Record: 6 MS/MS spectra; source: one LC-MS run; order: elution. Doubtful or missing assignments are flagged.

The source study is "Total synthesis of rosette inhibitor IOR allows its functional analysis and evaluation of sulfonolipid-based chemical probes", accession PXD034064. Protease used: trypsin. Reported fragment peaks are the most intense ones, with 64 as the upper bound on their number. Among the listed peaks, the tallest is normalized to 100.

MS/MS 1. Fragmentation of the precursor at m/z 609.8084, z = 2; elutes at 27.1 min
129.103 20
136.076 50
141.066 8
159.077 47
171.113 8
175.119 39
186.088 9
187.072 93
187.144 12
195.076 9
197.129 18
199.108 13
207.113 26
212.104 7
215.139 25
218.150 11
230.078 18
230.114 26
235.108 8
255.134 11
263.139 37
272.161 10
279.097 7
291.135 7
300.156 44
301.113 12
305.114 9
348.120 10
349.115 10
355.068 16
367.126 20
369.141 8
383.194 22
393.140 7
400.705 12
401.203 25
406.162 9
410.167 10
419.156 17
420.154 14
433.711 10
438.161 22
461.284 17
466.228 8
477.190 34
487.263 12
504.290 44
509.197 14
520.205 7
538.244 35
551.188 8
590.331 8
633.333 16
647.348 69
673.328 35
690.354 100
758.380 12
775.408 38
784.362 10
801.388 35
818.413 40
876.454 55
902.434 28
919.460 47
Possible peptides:
#1 DALTQGEGTK(carb)R [0.90]
Modified residues: carbamylation on K10
Molecular formula: C48H83N17O20
Matched intensity: 51%
Neutral mass: 1217.602 Da
Order not fixed by the main ion series: D1-A2, G8-K10
Labelled peaks:
129.103 20 unassigned
136.076 50 unassigned
141.066 8 unassigned
159.077 47 a2+
171.113 8 unassigned
175.119 39 y1+
186.088 9 int QG
187.072 93 b2+
187.144 12 int LT-CO
195.076 9 unassigned
197.129 18 int LT-H2O
199.108 13 unassigned
207.113 26 unassigned
212.104 7 int TQ-H2O
215.139 25 int LT
218.150 11 unassigned
230.078 18 unassigned
230.114 26 int TQ
235.108 8 unassigned
255.134 11 unassigned
263.139 37 unassigned
272.161 10 a3+
279.097 7 unassigned
291.135 7 unassigned
300.156 44 b3+
301.113 12 unassigned
305.114 9 unassigned
348.120 10 unassigned
349.115 10 unassigned
355.068 16 unassigned
367.126 20 unassigned
369.141 8 unassigned
383.194 22 b4-H2O+
393.140 7 unassigned
400.705 12 y7-H2O++
401.203 25 b4+
406.162 9 unassigned
410.167 10 unassigned
419.156 17 unassigned
420.154 14 unassigned
433.711 10 unassigned
438.161 22 unassigned
461.284 17 unassigned
466.228 8 unassigned
477.190 34 unassigned
487.263 12 y4-NH3+
504.290 44 y4+
509.197 14 unassigned
520.205 7 unassigned
538.244 35 unassigned
551.188 8 unassigned
590.331 8 unassigned
633.333 16 y5+
647.348 69 unassigned
673.328 35 y6-NH3+
690.354 100 y6+
758.380 12 unassigned
775.408 38 unassigned
784.362 10 unassigned
801.388 35 y7-NH3+
818.413 40 y7+
876.454 55 unassigned
902.434 28 y8-NH3+
919.460 47 y8+

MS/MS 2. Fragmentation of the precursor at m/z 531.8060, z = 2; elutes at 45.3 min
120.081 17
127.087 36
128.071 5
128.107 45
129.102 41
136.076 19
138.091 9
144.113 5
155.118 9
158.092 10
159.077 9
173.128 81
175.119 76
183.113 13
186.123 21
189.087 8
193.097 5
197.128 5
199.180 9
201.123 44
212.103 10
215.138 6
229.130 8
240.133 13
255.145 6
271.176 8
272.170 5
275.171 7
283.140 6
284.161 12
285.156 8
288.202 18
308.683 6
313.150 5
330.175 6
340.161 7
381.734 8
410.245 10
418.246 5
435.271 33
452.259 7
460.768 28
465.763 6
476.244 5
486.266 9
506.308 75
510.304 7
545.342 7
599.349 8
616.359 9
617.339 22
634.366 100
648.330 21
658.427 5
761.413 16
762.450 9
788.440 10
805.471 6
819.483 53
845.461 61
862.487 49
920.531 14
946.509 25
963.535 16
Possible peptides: no peptide assigned
Neutral mass: 1061.597 Da

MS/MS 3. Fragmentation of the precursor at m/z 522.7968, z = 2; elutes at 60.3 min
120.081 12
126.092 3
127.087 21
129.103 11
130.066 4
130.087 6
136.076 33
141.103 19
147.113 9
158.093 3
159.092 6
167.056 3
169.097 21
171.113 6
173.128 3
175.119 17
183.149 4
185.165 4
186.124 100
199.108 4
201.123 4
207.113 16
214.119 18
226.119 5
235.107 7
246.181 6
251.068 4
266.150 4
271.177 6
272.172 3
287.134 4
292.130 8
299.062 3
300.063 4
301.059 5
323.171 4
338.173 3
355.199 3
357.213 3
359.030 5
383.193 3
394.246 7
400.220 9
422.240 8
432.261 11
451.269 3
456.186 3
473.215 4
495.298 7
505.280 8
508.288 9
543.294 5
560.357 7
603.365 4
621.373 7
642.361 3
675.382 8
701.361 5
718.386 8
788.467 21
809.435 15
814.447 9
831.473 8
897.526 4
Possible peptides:
#1 NVIDK(carb)WVK [0.85]
Modified residues: carbamylation on K5
Molecular formula: C48H77N13O13
Matched intensity: 37%
Neutral mass: 1043.579 Da
Order not fixed by the main ion series: N1-V2
Labelled peaks:
120.081 12 unassigned
126.092 3 unassigned
127.087 21 unassigned
129.103 11 y1-H2O+
130.066 4 unassigned
130.087 6 y1-NH3+
136.076 33 unassigned
141.103 19 unassigned
147.113 9 y1+
158.093 3 unassigned
159.092 6 Imm-W
167.056 3 unassigned
169.097 21 unassigned
171.113 6 unassigned
173.128 3 unassigned
175.119 17 unassigned
183.149 4 unassigned
185.165 4 unassigned
186.124 100 a2+
199.108 4 unassigned
201.123 4 unassigned
207.113 16 unassigned
214.119 18 b2+
226.119 5 unassigned
235.107 7 unassigned
246.181 6 y2+
251.068 4 unassigned
266.150 4 unassigned
271.177 6 unassigned
272.172 3 unassigned
287.134 4 unassigned
292.130 8 unassigned
299.062 3 unassigned
300.063 4 unassigned
301.059 5 unassigned
323.171 4 unassigned
338.173 3 unassigned
355.199 3 unassigned
357.213 3 unassigned
359.030 5 unassigned
383.193 3 unassigned
394.246 7 unassigned
400.220 9 int IDK(carb)
422.240 8 unassigned
432.261 11 y3+
451.269 3 unassigned
456.186 3 unassigned
473.215 4 int DK(carb)W
495.298 7 unassigned
505.280 8 unassigned
508.288 9 unassigned
543.294 5 unassigned
560.357 7 unassigned
603.365 4 y4+
621.373 7 unassigned
642.361 3 unassigned
675.382 8 unassigned
701.361 5 y5-NH3+
718.386 8 y5+
788.467 21 unassigned
809.435 15 unassigned
814.447 9 y6-NH3+
831.473 8 y6+
897.526 4 unassigned

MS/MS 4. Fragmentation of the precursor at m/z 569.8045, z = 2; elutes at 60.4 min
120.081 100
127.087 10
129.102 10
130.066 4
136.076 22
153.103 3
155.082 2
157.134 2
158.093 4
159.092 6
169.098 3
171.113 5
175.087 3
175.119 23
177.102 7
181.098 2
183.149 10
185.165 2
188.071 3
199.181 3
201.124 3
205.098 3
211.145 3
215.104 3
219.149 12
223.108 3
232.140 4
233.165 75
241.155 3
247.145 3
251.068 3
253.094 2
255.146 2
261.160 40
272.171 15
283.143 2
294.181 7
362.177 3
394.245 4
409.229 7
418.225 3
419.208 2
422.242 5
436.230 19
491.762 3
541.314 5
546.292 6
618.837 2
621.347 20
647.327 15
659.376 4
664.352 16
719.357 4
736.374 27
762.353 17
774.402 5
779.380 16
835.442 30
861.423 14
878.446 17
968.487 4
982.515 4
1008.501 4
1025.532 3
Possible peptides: none found
Neutral mass: 1137.594 Da

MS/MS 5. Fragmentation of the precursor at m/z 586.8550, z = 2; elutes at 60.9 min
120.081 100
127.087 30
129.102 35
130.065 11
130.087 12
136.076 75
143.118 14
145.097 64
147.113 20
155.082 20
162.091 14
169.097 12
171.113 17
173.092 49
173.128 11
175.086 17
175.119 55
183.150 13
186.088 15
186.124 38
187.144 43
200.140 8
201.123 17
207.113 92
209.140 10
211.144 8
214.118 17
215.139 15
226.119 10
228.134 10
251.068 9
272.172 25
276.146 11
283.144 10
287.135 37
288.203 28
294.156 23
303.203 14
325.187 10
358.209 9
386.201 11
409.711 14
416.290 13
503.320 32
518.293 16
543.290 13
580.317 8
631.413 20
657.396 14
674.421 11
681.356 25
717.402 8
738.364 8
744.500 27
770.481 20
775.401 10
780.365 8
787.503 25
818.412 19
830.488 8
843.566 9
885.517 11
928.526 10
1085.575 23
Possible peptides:
#1 TANVLK(carb)SLGVK [0.90]
Modified residues: carbamylation on K6
Molecular formula: C51H93N15O16
Matched intensity: 28%
Neutral mass: 1171.695 Da
Order not fixed by the main ion series: T1-A2, G9-V10
Labelled peaks:
120.081 100 unassigned
127.087 30 unassigned
129.102 35 y1-H2O+
130.065 11 unassigned
130.087 12 y1-NH3+
136.076 75 unassigned
143.118 14 unassigned
145.097 64 a2+
147.113 20 y1+
155.082 20 b2-H2O+
162.091 14 unassigned
169.097 12 unassigned
171.113 17 unassigned
173.092 49 b2+
173.128 11 unassigned
175.086 17 unassigned
175.119 55 unassigned
183.150 13 unassigned
186.088 15 unassigned
186.124 38 unassigned
187.144 43 unassigned
200.140 8 unassigned
201.123 17 unassigned
207.113 92 unassigned
209.140 10 unassigned
211.144 8 unassigned
214.118 17 unassigned
215.139 15 unassigned
226.119 10 unassigned
228.134 10 unassigned
251.068 9 unassigned
272.172 25 unassigned
276.146 11 unassigned
283.144 10 unassigned
287.135 37 b3+
288.203 28 unassigned
294.156 23 unassigned
303.203 14 y3+
325.187 10 unassigned
358.209 9 a4+
386.201 11 b4+
409.711 14 unassigned
416.290 13 y4+
503.320 32 y5+
518.293 16 unassigned
543.290 13 unassigned
580.317 8 unassigned
631.413 20 unassigned
657.396 14 y6-NH3+
674.421 11 y6+
681.356 25 unassigned
717.402 8 unassigned
738.364 8 unassigned
744.500 27 unassigned
770.481 20 y7-NH3+
775.401 10 unassigned
780.365 8 unassigned
787.503 25 y7+
818.412 19 unassigned
830.488 8 unassigned
843.566 9 unassigned
885.517 11 unassigned
928.526 10 unassigned
1085.575 23 unassigned

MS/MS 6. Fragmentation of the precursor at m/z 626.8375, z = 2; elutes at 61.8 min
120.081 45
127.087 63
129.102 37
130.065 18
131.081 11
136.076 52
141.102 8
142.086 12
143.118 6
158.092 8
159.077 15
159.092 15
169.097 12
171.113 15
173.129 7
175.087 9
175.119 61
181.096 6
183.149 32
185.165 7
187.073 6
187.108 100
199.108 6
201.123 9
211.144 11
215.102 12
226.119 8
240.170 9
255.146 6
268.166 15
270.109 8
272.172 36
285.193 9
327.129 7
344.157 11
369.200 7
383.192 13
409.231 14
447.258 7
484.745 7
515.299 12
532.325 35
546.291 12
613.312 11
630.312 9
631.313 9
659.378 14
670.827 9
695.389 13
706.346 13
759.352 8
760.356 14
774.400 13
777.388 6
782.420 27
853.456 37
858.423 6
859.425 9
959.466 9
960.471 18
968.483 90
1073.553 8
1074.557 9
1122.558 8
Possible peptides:
#1 LK(carb)DASYPFLR [0.90]
Modified residues: carbamylation on K2
Molecular formula: C58H89N15O16
Matched intensity: 38%
Neutral mass: 1251.660 Da
Order not fixed by the main ion series: L1-K2, P7-L9
Labelled peaks:
120.081 45 Imm-F
127.087 63 unassigned
129.102 37 unassigned
130.065 18 unassigned
131.081 11 unassigned
136.076 52 Imm-Y
141.102 8 unassigned
142.086 12 unassigned
143.118 6 unassigned
158.092 8 y1-NH3+
159.077 15 unassigned
159.092 15 unassigned
169.097 12 unassigned
171.113 15 unassigned
173.129 7 unassigned
175.087 9 unassigned
175.119 61 y1+
181.096 6 unassigned
183.149 32 unassigned
185.165 7 unassigned
187.073 6 unassigned
187.108 100 unassigned
199.108 6 unassigned
201.123 9 unassigned
211.144 11 unassigned
215.102 12 unassigned
226.119 8 unassigned
240.170 9 unassigned
255.146 6 unassigned
268.166 15 b2-NH3+
270.109 8 unassigned
272.172 36 unassigned
285.193 9 b2+
327.129 7 unassigned
344.157 11 unassigned
369.200 7 unassigned
383.192 13 b3-NH3+
409.231 14 unassigned
447.258 7 unassigned
484.745 7 y8++
515.299 12 y4-NH3+
532.325 35 y4+
546.291 12 unassigned
613.312 11 unassigned
630.312 9 unassigned
631.313 9 unassigned
659.378 14 unassigned
670.827 9 unassigned
695.389 13 y5+
706.346 13 unassigned
759.352 8 unassigned
760.356 14 unassigned
774.400 13 unassigned
777.388 6 unassigned
782.420 27 y6+
853.456 37 y7+
858.423 6 unassigned
859.425 9 unassigned
959.466 9 unassigned
960.471 18 unassigned
968.483 90 y8+
1073.553 8 unassigned
1074.557 9 unassigned
1122.558 8 y9-NH3+